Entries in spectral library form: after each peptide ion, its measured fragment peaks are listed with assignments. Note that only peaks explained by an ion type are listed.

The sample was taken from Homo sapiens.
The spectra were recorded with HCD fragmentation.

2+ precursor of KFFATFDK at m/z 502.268
120.081:61 imm. F; 129.103:100 y1-H2O; 130.087:19 y1-NH3; 147.113:30 y1; 258.162:3 b2-H2O; 259.143:5 b2-NH3; 262.140:14 y2; 267.150:10 int(FF-CO); 295.145:11 int(FF); 302.152:4 int(FAT-H2O)
320.159:4 int(FAT); 364.151:5 int(TFD); 409.207:16 y3; 467.228:3 int(FFAT); 493.757:22 parent-NH3(2+); 510.257:21 y4; 581.293:26 y5; 728.362:55 y6; 857.426:6 b7; 875.434:58 y7
How sure: 99%

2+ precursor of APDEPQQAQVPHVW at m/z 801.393
110.071:6 imm. H; 141.102:7 a2; 169.097:6 b2; 207.125:9 int(PH-CO); 213.087:19 int(PD); 226.119:8 int(PQ); 235.119:53 int(PH); 237.134:5 int(HV); 245.077:5 int(DE); 284.125:18 b3
304.166:10 y2; 334.188:17 int(VPH); 342.130:16 int(PDE); 354.180:9 int(PQQ); 385.173:13 a4; 413.167:48 b4; 425.214:5 int(PQQA); 433.257:4 int(VPHV); 441.226:11 y3; 538.278:100 y4
553.276:6 int(PQQAQ); 595.310:7 y10(2+); 637.347:27 y5; 649.813:21 b12(2+); 652.347:12 int(PQQAQV); 699.348:12 b13(2+); 765.408:10 y6; 766.330:13 b7; 836.441:22 y7; 947.469:6 y8-NH3
964.501:7 y8; 965.425:11 b9; 1046.491:5 b10-H2O; 1047.470:8 b10-NH3; 1064.505:43 b10; 1189.615:44 y10
How sure: 98%

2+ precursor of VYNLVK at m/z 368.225
129.103:7 y1-H2O; 130.087:9 y1-NH3; 136.077:64 imm. Y; 147.114:15 y1; 228.136:9 int(NL); 235.145:83 a2; 246.182:25 y2; 263.141:8 b2; 278.115:15 int(YN); 327.206:18 int(NLV)
359.269:8 y3; 377.184:6 b3; 391.199:20 int(YNL); 456.285:14 y4-NH3; 473.311:90 y4; 490.270:5 b4; 636.375:100 y5
How sure: 99%

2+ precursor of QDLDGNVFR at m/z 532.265
120.082:16 imm. F; 158.094:7 y1-NH3; 172.073:2 int(GN); 175.120:29 y1; 201.124:2 int(DL-CO); 216.099:3 a2; 226.084:36 b2-H2O; 227.067:11 b2-NH3; 229.120:3 int(DL); 244.094:9 b2
271.142:2 int(GNV); 286.142:2 int(LDG); 287.102:3 int(DGN); 305.161:11 y2-NH3; 322.189:27 y2; 339.168:11 b3-H2O; 340.154:6 b3-NH3; 357.180:2 b3; 421.259:15 y3; 454.196:11 b4-H2O
518.276:2 y4-NH3; 523.260:27 parent-H2O(2+); 535.300:8 y4; 575.299:9 y5-NH3; 592.324:100 y5; 625.263:7 b6-H2O; 689.342:7 y6-H2O; 690.328:8 y6-NH3; 707.351:64 y6; 724.331:7 b7-H2O
725.321:3 b7-NH3; 802.420:2 y7-H2O; 820.435:35 y7; 935.463:7 y8
How sure: 99%

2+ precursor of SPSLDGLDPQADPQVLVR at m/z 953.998
157.097:6 a2; 175.119:11 y1; 185.092:8 b2; 201.124:2 int(SL); 254.113:8 b3-H2O; 272.124:8 b3; 274.187:3 y2; 286.140:3 int(LDG); 357.215:4 a4; 367.197:8 b4-H2O
373.171:3 int(SLDG); 385.208:5 b4; 387.271:9 y3; 401.167:2 int(DGLD); 412.181:2 int(DPQA); 413.202:8 int(PSLD); 482.223:4 b5-H2O; 486.340:3 y4; 500.234:18 b5; 539.243:5 b6-H2O
557.254:7 b6; 561.813:5 y10(2+); 642.344:10 a7; 652.328:8 b7-H2O; 670.338:11 b7; 711.451:70 y6; 767.354:6 b8-H2O; 785.367:42 b8; 826.479:8 y7; 897.515:6 y8
1063.494:5 b11-H2O; 1122.625:100 y10; 1196.543:8 b12; 1237.651:34 y11; 1407.758:15 y13; 1522.781:11 y14
How sure: 99%